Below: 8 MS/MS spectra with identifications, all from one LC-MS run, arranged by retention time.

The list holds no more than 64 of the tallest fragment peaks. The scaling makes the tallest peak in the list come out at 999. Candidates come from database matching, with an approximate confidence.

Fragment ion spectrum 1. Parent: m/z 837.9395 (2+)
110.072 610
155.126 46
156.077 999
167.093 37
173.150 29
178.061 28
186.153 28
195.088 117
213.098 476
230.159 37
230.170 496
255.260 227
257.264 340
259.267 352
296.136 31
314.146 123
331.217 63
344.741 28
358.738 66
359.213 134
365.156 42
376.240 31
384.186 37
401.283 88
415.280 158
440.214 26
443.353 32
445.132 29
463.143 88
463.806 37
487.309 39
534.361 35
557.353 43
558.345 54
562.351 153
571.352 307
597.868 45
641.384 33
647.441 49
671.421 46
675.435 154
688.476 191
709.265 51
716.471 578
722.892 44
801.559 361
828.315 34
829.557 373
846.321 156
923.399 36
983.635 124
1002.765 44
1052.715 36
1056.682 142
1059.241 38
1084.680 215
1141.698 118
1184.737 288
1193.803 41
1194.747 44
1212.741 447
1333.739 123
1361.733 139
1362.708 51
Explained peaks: 156.08: y1 | 213.10: y2 | 314.15: y3 | 463.14: y4 | 846.32: y9 | 359.21: b1 | 716.47: b2 | 829.56: b3 | 983.64: b5 | 1084.68: b6 | 1141.70: b7 | 571.35: b7^2+ | 1212.74: b8 | 1361.73: b9 | 195.09: y2-18 | 296.14: y3-18 | 445.13: y4-18 | 828.32: y9-18 | 562.35: b7-18^2+ | 597.87: b8-18^2+ | 722.89: b10-18^2+ | 331.22: a1 | 688.48: a2 | 801.56: a3 | 1056.68: a6 | 1184.74: a8 | 1333.74: a9 | 384.19: int(PGTGA) | 110.07: imm H | 230.17: whole tag
Top hit: [+229.1629]-EK[+229.1629]LPGTGAC[+45.9877]TGH
Probability correct: 0.90
Precursor neutral mass: 1673.864 Da

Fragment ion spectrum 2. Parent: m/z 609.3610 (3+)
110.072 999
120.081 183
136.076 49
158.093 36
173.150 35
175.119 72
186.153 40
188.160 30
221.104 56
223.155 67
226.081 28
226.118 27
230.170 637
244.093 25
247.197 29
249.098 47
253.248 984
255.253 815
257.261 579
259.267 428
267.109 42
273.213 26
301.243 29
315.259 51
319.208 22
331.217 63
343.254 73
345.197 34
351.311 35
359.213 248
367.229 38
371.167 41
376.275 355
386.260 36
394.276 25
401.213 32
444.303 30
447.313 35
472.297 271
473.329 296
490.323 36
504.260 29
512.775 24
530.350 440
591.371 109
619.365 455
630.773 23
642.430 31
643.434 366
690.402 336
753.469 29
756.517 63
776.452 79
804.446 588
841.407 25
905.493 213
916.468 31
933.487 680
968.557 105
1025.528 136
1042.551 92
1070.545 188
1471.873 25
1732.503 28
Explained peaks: 376.28: y1 | 473.33: y2 | 530.35: y3 | 643.43: y4 | 756.52: y5 | 359.21: b1 | 472.30: b2 | 619.37: b3 | 690.40: b4 | 804.45: b5 | 933.49: b6 | 1070.55: b7 | 916.47: b6-17 | 331.22: a1 | 444.30: a2 | 591.37: a3 | 776.45: a5 | 905.49: a6 | 1042.55: a7 | 226.08: int(NE-18) | 244.09: int(NE) | 249.10: int(EH-18) | 267.11: int(EH) | 110.07: imm H | 120.08: imm F | 230.17: whole tag
Top hit: (+229.16)-ELFANEHILGPK(+229.16)
Probability correct: 0.99
Calculated mass: 1825.0504 Da | Share of listed intensity explained: 62% | Precursor neutral mass: 1825.061 Da

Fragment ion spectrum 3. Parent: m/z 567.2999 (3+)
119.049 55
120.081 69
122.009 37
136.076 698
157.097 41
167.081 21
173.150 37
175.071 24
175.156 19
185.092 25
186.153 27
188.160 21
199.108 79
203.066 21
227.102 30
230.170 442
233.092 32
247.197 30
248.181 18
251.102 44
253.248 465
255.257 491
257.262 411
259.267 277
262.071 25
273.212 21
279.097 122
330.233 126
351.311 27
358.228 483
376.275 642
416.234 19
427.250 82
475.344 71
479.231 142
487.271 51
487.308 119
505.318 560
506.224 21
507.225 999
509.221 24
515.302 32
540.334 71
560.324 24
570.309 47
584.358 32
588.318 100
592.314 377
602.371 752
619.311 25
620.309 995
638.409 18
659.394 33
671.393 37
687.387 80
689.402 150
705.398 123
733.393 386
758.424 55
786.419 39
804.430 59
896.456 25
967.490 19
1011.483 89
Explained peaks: 376.28: y1 | 505.32: y2 | 602.37: y3 | 689.40: y4 | 804.43: y5 | 967.49: y6 | 358.23: b1 | 507.23: b2 | 620.31: b3 | 733.39: b4 | 896.46: b5 | 1011.48: b6 | 487.31: y2-18 | 584.36: y3-18 | 671.39: y4-18 | 786.42: y5-18 | 330.23: a1 | 479.23: a2 | 592.31: a3 | 705.40: a4 | 157.10: int(SP-28) | 167.08: int(SP-18) | 175.07: int(DS-28) | 185.09: int(SP) | 199.11: int(PE-28) | 203.07: int(DS) | 227.10: int(PE) | 251.10: int(YD-28) | 279.10: int(YD) | 136.08: imm Y | 230.17: whole tag
Top hit: [+229.1629]-QC[+45.9877]LIYDSPEK[+229.1629]
Probability correct: 0.90
Precursor neutral mass: 1698.878 Da

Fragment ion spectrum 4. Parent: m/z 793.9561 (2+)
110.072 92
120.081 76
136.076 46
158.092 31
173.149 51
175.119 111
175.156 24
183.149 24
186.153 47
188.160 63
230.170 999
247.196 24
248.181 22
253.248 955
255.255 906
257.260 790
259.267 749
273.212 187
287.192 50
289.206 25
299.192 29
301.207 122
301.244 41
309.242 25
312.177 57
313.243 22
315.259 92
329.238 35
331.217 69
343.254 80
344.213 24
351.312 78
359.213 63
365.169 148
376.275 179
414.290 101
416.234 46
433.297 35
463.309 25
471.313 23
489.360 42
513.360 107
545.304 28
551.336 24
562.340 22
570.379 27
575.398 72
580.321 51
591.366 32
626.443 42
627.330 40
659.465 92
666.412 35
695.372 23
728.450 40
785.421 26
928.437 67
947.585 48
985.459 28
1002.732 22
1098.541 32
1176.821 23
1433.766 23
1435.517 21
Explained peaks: 376.28: y1 | 489.36: y2 | 659.47: y4 | 359.21: b1 | 416.23: b2 | 627.33: b4 | 928.44: b6 | 985.46: b7 | 1098.54: b8 | 331.22: a1 | 230.17: whole tag
Top hit: (+229.16)-EGPNWDGLLK(+229.16)
Probability correct: 0.90
Calculated mass: 1585.8870 Da | Share of listed intensity explained: 22% | Precursor neutral mass: 1585.898 Da

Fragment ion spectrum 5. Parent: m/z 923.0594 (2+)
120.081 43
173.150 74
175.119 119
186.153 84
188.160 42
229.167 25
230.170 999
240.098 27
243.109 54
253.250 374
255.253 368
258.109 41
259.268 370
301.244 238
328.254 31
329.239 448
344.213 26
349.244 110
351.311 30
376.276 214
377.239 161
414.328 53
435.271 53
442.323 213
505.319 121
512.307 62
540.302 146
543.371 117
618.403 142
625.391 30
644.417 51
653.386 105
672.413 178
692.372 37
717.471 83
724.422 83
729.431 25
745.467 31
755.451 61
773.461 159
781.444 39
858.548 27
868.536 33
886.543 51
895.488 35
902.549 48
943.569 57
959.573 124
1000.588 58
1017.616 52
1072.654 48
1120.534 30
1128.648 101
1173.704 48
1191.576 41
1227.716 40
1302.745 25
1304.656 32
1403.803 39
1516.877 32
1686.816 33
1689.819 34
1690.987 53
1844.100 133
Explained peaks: 376.28: y1 | 505.32: y2 | 618.40: y3 | 717.47: y4 | 902.55: y6 | 959.57: y7 | 1072.65: y8 | 1173.70: y9 | 1302.75: y10 | 1403.80: y11 | 1516.88: y12 | 329.24: b1 | 442.32: b2 | 543.37: b3 | 672.41: b4 | 773.46: b5 | 886.54: b6 | 943.57: b7 | 1000.59: b8 | 1128.65: b9 | 1227.72: b10 | 755.45: b5-18 | 868.54: b6-18 | 301.24: a1 | 414.33: a2 | 644.42: a4 | 745.47: a5 | 858.55: a6 | 243.11: int(GGQ) | 230.17: whole tag
Top hit: (+229.16)-VITETLGGQVLEK(+229.16)
Probability correct: 0.99
Calculated mass: 1844.1025 Da | Share of listed intensity explained: 57% | Precursor neutral mass: 1844.104 Da

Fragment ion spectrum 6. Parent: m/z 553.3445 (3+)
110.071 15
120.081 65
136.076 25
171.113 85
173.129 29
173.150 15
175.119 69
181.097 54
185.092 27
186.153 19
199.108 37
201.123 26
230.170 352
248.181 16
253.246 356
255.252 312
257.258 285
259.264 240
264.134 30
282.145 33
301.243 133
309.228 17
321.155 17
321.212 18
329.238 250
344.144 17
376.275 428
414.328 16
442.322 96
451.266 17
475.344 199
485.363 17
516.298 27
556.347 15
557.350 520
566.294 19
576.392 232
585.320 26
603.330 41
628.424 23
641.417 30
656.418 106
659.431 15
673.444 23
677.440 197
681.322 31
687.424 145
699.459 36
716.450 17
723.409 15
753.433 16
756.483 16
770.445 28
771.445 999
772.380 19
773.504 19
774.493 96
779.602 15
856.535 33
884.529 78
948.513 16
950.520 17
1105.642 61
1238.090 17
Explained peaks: 376.28: y1 | 475.34: y2 | 576.39: y3 | 677.44: y4 | 774.49: y5 | 329.24: b1 | 442.32: b2 | 557.35: b3 | 656.42: b4 | 771.45: b5 | 884.53: b6 | 659.43: y4-18 | 756.48: y5-18 | 753.43: b5-18 | 301.24: a1 | 414.33: a2 | 628.42: a4 | 856.54: a6 | 171.11: int(PT-28) | 173.13: int(TV-28) | 181.10: int(PT-18) | 199.11: int(PT) | 201.12: int(TV) | 230.17: whole tag
Top hit: (+229.16)-VIDVDLPTTVK(+229.16)
Probability correct: 0.99
Calculated mass: 1657.0068 Da | Share of listed intensity explained: 64% | Precursor neutral mass: 1657.012 Da

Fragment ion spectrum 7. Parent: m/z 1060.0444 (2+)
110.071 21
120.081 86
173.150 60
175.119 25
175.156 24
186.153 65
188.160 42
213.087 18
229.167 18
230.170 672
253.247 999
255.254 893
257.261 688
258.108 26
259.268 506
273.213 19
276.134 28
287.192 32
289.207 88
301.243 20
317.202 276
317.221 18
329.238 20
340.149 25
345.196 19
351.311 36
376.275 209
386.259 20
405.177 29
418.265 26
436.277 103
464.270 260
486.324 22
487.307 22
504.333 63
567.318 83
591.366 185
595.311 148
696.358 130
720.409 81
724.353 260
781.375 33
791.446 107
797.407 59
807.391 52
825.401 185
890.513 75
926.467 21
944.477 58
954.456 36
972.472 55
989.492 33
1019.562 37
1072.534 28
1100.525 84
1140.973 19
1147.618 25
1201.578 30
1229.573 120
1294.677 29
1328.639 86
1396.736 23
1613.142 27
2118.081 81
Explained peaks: 376.28: y1 | 504.33: y2 | 591.37: y3 | 720.41: y4 | 791.45: y5 | 890.51: y6 | 1019.56: y7 | 1147.62: y8 | 1294.68: y9 | 317.20: b1 | 464.27: b2 | 595.31: b3 | 724.35: b4 | 825.40: b5 | 972.47: b6 | 1100.53: b7 | 1229.57: b8 | 1328.64: b9 | 486.32: y2-18 | 487.31: y2-17 | 807.39: b5-18 | 954.46: b6-18 | 289.21: a1 | 436.28: a2 | 567.32: a3 | 696.36: a4 | 797.41: a5 | 944.48: a6 | 1072.53: a7 | 1201.58: a8 | 405.18: int(FQE) | 120.08: imm F | 230.17: whole tag
Top hit: (+229.16)-SFMETFQEVAESQK(+229.16)
Probability correct: 0.99
Calculated mass: 2118.0709 Da | Share of listed intensity explained: 49% | Precursor neutral mass: 2118.074 Da

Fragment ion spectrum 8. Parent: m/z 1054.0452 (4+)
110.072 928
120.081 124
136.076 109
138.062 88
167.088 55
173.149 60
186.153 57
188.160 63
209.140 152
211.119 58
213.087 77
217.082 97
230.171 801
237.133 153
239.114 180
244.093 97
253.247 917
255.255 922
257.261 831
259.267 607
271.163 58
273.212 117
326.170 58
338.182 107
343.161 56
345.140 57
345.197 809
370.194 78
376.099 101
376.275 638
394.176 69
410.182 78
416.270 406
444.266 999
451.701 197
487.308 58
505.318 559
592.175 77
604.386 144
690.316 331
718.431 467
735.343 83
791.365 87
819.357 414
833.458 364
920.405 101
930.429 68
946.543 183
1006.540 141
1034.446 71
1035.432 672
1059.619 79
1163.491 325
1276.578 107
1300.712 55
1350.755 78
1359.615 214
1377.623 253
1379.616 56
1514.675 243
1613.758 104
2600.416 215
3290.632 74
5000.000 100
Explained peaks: 376.28: y1 | 505.32: y2 | 604.39: y3 | 718.43: y4 | 833.46: y5 | 946.54: y6 | 1059.62: y7 | 2600.42: y20 | 1300.71: y20^2+ | 345.20: b1 | 444.27: b2 | 690.32: b4 | 819.36: b5 | 920.41: b6 | 1035.43: b7 | 1163.49: b8 | 1276.58: b9 | 1377.62: b10 | 1514.68: b11 | 1613.76: b12 | 487.31: y2-18 | 1359.62: b10-18 | 930.43: b14-18^2+ | 416.27: a2 | 791.37: a5 | 209.14: int(HV-28) | 211.12: int(TH-28) | 213.09: int(PD) | 217.08: int(TD) | 237.13: int(HV) | 239.11: int(TH) | 244.09: int(DQ) | 338.18: int(THV) | 343.16: int(IDN) | 345.14: int(TDQ) | 376.10: int(PC[+45.9877]E) | 592.18: int(PC[+45.9877]ETD) | 110.07: imm H | 120.08: imm F | 136.08: imm Y | 230.17: whole tag
Top hit: [+229.1629]-DVPC[+45.9877]ETDQLTHVYTFIIRPDATYSILIDNVEK[+229.1629]
Probability correct: 0.90
Precursor neutral mass: 4212.152 Da

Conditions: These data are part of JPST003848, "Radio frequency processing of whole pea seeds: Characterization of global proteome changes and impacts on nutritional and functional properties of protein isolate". Taxon: Lathyrus oleraceus subsp. oleraceus. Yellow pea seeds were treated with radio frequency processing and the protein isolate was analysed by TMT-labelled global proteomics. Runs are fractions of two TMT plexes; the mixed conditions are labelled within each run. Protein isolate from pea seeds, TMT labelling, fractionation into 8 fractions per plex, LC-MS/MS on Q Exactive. Sample details: material: seed protein isolate. enzyme=trypsin. The spectra were recorded on Q Exactive.